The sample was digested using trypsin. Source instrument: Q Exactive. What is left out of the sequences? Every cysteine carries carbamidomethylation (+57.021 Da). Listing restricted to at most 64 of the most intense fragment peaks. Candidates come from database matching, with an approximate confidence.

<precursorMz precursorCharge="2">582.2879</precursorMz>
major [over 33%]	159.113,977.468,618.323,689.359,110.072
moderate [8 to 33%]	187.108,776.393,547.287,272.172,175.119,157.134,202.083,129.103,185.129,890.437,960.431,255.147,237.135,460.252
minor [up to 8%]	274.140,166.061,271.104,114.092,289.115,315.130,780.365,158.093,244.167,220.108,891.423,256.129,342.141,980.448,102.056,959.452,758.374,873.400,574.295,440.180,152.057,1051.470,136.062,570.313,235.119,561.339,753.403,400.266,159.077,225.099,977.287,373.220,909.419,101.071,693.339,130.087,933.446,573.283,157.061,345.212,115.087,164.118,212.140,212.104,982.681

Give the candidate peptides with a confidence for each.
{"SVSNSAASSTPR": "99%"}

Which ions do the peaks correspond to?
a2 (159.113); y10 (977.468); y6 (618.323); y7 (689.359); b2 (187.108); y8 (776.393); y5 (547.287); y2 (272.172); y1 (175.119); internal SN (202.083); y9 (890.437); y10-NH3 (960.431); y2-NH3 (255.147); y4 (460.252); b3 (274.140); internal SNS-H2O (271.104); internal SNS (289.115); y1-NH3 (158.093); b3-H2O (256.129); y10-H2O (959.452); y8-H2O (758.374); y9-NH3 (873.400); internal SA (159.077); y3 (373.220); precursor-H2O++ (573.283)

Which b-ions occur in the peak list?
b2 and b3.

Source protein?
Ornithine carbamoyltransferase, mitochondrial (arg-12, Q1K5I2), residues 21 to 32.

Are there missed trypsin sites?
Zero.

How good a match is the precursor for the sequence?
The error is +2.9 ppm relative to the theoretical m/z of 582.2862.